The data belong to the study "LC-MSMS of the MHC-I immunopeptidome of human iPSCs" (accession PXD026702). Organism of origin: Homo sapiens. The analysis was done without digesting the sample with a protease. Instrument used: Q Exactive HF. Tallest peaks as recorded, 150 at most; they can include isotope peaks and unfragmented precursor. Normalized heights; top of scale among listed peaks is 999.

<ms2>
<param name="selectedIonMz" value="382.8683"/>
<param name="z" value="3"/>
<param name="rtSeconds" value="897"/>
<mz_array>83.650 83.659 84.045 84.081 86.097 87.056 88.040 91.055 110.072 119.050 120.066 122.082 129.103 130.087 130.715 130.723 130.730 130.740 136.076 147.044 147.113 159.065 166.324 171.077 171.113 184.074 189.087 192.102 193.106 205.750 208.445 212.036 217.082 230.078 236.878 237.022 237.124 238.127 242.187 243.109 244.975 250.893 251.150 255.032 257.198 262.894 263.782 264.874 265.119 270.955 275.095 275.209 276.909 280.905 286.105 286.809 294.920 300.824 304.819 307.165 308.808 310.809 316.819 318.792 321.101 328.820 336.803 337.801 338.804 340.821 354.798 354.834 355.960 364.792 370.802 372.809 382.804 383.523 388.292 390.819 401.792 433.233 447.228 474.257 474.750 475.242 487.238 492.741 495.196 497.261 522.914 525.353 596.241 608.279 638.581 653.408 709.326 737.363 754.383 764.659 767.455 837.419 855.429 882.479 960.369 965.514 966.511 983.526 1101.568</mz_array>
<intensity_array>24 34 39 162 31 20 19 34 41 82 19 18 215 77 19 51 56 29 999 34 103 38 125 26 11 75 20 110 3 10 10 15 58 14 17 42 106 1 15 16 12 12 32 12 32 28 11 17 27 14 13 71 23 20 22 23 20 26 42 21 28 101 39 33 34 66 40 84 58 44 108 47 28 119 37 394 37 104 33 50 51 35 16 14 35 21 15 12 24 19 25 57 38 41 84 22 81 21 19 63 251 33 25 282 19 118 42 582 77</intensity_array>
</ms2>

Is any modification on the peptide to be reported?
No.

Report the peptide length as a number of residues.
9 amino acid residues.

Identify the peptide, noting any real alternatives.
YTDNQHLKK (firm)

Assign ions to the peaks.
ion	m/z
y1	147.113
y2	275.209
y3	388.292
y4	525.353
y5	653.408
y6	767.455
y7	882.479
y8	983.526
b2	265.119
y1-H2O	129.103
y1-NH3	130.087
y2-H2O	257.198
y7-NH3++	433.233
y8-H2O	965.514
a2	237.124
TD-CO internal	189.087
TD internal	217.082
DN internal	230.078
LK internal	242.187
NQ internal	243.109
HL internal	251.150
DNQH internal	495.196
imm Q-NH3	84.045
imm K-NH3	84.081
imm L/I	86.097
imm N	87.056
imm D	88.040
imm H	110.072
imm Y	136.076
a2 13C	238.127
y8-H2O 13C	966.511

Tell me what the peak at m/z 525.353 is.
Peak m/z 525.353 -> y4: the last 4 residues (HLKK), charge 1+.

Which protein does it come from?
CDK5 regulatory subunit-associated protein 2 (CDK5RAP2, Q96SN8), residues 668 to 676.

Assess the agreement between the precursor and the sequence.
The error is +0.1 ppm relative to the theoretical m/z of 382.8683.